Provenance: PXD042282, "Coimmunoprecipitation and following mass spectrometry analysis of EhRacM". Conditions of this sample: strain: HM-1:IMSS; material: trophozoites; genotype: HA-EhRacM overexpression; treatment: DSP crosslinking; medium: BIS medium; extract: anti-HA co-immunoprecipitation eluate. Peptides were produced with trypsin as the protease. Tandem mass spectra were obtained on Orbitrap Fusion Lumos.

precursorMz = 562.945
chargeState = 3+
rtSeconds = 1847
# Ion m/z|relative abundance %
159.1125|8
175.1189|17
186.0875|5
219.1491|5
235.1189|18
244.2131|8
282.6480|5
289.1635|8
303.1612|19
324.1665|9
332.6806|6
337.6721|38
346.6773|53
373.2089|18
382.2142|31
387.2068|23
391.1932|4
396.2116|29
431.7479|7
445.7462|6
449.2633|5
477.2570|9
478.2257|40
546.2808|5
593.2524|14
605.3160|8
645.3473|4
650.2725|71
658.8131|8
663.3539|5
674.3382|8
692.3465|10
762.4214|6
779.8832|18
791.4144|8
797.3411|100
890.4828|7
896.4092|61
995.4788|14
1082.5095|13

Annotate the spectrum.
m/z 175.1189: y_1
m/z 186.0875: b_3
m/z 235.1189: internal PH
m/z 303.1612: b_7++
m/z 324.1665: internal HSV
m/z 337.6721: b_8-H2O++
m/z 346.6773: b_8++
m/z 387.2068: b_9-H2O++
m/z 391.1932: y_3
m/z 396.2116: b_9++
m/z 445.7462: b_10++
m/z 478.2257: y_4
m/z 593.2524: y_5
m/z 605.3160: b_7
m/z 650.2725: y_6
m/z 658.8131: y_12++
m/z 674.3382: b_8-H2O
m/z 692.3465: b_8
m/z 779.8832: y_15++
m/z 791.4144: b_9
m/z 797.3411: y_7
m/z 890.4828: b_10
m/z 896.4092: y_8
m/z 995.4788: y_9
m/z 1082.5095: y_10

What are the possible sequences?
GAGGKPHSVVFGDSSER
Posterior probability: 0.99
Lower-ranked matches: none

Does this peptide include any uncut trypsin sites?
None present.

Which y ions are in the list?
y1, y3, y4, y5, y6, y7, y8, y9, y10, y12 and y15.

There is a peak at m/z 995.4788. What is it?
The peak at m/z 995.4788 is assigned to y_9, which represents the last 9 residues (VVFGDSSER), charge 1+.

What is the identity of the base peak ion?
At m/z 797.3411: y_7, corresponding to the last 7 residues (FGDSSER), charge 1+.